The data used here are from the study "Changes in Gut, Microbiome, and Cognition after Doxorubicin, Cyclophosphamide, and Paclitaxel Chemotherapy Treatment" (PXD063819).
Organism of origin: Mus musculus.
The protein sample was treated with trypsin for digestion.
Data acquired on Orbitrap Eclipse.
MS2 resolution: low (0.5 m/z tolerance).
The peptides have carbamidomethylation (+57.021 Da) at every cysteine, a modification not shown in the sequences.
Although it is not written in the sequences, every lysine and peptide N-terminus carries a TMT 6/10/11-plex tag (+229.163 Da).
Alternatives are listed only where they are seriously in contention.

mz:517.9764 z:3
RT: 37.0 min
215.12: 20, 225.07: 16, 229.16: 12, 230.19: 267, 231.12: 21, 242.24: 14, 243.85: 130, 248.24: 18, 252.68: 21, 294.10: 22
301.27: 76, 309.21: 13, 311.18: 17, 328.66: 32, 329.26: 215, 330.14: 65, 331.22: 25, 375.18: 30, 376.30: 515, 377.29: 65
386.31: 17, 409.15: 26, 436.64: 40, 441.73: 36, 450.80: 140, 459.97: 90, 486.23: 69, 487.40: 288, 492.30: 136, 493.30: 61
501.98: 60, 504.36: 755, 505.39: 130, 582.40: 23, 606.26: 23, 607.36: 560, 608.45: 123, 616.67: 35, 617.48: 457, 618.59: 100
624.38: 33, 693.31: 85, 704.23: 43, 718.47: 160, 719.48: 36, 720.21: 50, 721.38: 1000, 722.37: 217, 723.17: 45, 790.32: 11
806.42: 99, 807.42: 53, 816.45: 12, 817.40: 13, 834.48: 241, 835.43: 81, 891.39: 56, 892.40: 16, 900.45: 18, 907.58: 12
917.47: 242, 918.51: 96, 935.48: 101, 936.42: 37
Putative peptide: VYDNLTLQK (almost certain)
Mods: only the fixed ones | Chemical formula: C65[13C]8H120N14[15N]2O20 | Calculated mass: 1550.9074 Da | Explained intensity: 76% | Backbone bonds with an ion: 8 of 8 | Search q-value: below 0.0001 | Precursor neutral mass: 1550.907 Da | Order taken from the database: none
Explained peaks: 376.30: y1, 504.36: y2, 252.68: y2^2+, 617.48: y3, 718.47: y4, 329.26: b1, 492.30: b2, 607.36: b3, 721.38: b4, 834.48: b5, 935.48: b6, 487.40: y2-NH3, 917.47: b6-H2O, 301.27: a1, 377.29: y1 13C, 493.30: b2 13C, 505.39: y2 13C, 608.45: b3 13C, 618.59: y3 13C, 719.48: y4 13C, 722.37: b4 13C, 835.43: b5 13C, 918.51: b6-H2O 13C, 936.42: b6 13C